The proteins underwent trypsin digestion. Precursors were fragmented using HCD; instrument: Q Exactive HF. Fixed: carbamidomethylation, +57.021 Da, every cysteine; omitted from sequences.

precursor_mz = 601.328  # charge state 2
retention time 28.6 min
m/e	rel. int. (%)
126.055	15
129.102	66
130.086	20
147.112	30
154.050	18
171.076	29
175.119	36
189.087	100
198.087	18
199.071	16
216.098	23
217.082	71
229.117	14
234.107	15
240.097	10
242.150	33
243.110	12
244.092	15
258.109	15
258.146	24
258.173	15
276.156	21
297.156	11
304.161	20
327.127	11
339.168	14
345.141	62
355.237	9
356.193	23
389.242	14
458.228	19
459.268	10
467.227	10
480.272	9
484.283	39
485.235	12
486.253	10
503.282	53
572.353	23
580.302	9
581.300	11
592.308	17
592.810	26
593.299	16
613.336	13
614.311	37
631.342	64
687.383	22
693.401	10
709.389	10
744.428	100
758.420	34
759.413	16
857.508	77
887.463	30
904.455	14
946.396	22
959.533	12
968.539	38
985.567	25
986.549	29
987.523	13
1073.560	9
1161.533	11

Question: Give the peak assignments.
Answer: 147.112 (y1), 276.156 (y2), 389.242 (y3), 503.282 (y4), 631.342 (y5), 744.428 (y6), 857.508 (y7), 985.567 (y8), 217.082 (b2), 345.141 (b3), 458.228 (b4), 129.102 (y1-H2O), 130.086 (y1-NH3), 258.146 (y2-H2O), 486.253 (y4-NH3), 613.336 (y5-H2O), 614.311 (y5-NH3), 968.539 (y8-NH3), 484.283 (y8-H2O++), 199.071 (b2-H2O), 327.127 (b3-H2O), 189.087 (a2), 592.810 (parent-NH3++), 240.097 (int EQ-H2O), 242.150 (int QL), 243.110 (int QN), 258.109 (int EQ), 355.237 (int QLL), 356.193 (int LQN), 485.235 (int QNIE)

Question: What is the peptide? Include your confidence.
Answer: {"SEQLLQNIEK": "99%"}

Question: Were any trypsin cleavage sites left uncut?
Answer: No site was missed.